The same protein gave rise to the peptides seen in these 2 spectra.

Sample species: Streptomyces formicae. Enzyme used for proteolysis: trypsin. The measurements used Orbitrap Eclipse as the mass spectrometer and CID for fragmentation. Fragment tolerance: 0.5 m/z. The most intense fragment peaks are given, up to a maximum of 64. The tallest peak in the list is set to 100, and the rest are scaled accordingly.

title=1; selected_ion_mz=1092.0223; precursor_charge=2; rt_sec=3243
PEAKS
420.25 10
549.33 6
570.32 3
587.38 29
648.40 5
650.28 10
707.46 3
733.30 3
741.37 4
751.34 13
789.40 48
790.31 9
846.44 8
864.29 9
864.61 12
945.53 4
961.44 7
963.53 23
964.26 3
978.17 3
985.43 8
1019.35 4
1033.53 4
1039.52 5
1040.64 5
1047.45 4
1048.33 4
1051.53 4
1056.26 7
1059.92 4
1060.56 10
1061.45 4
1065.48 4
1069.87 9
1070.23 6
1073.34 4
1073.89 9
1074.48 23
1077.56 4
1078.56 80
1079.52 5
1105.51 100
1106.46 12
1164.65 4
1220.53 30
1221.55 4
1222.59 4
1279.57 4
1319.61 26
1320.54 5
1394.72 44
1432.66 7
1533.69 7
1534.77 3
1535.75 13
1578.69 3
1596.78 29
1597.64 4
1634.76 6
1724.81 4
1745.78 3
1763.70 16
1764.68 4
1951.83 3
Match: [TMTpro]-DETTIVDGSGDSDQVQGR
Estimated probability: 99%
Peak assignments:
y11	1105.51
b7	1078.56
y7	789.40
b11	1394.72
y12	1220.53
y5	587.38
b13	1596.78
y13	1319.61
b6	963.53
y17	1763.70
b4	751.34
b5	864.61
y11 13C	1106.46
b7-H2O	1060.56
b1	420.25
b3	650.28
y7 13C	790.31
b5-H2O	846.44
y15	1533.69
y14	1432.66
y9	961.44
y16	1634.76
b2	549.33
y13 13C	1320.54
b7 13C	1079.52
b9	1222.59
y10	1048.33
b14	1724.81
b6-H2O	945.53
b10	1279.57
y12 13C	1221.55
y17 13C	1764.68
b7-H2O 13C	1061.45
b13 13C	1597.64
b4-H2O	733.30
b13-H2O	1578.69
b16	1951.83
y15 13C	1534.77
y17-H2O	1745.78
y5-NH3	570.32

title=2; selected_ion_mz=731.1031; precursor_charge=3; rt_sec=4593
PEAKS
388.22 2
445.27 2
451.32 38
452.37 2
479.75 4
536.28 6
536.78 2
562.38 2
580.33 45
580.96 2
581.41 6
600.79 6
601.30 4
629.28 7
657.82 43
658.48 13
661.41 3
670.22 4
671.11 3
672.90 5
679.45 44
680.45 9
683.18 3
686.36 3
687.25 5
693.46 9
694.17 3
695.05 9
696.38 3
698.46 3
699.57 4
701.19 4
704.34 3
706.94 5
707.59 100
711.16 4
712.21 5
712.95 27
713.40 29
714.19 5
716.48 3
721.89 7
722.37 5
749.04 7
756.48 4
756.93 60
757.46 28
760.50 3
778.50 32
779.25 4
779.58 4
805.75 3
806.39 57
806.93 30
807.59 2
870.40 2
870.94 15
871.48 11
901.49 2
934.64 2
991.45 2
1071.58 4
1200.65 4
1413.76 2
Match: [TMTpro]-QIAVNAGLEGGVVVEK[TMTpro]
Estimated probability: 99%
Peak assignments:
b12^2+	707.59
b13^2+	756.93
b14^2+	806.39
y2	580.33
y3	679.45
b11^2+	657.82
y1	451.32
y4	778.50
b15^2+ or y15-H2O^2+	870.94
y3 13C	680.45
b8^2+	536.28
b8	1071.58
b9	1200.65
y3-H2O	661.41
b4	716.48
y4-H2O	760.50
b6	901.49
y2-H2O	562.38
y1 13C	452.37
b12	1413.76
y6	934.64

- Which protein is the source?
  Chaperonin GroEL (groEL, A0A291QB28).

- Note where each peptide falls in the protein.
  DETTIVDGSGDSDQVQGR (326-343), QIAVNAGLEGGVVVEK (450-465).

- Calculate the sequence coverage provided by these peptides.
  34 of its 541 residues (6%).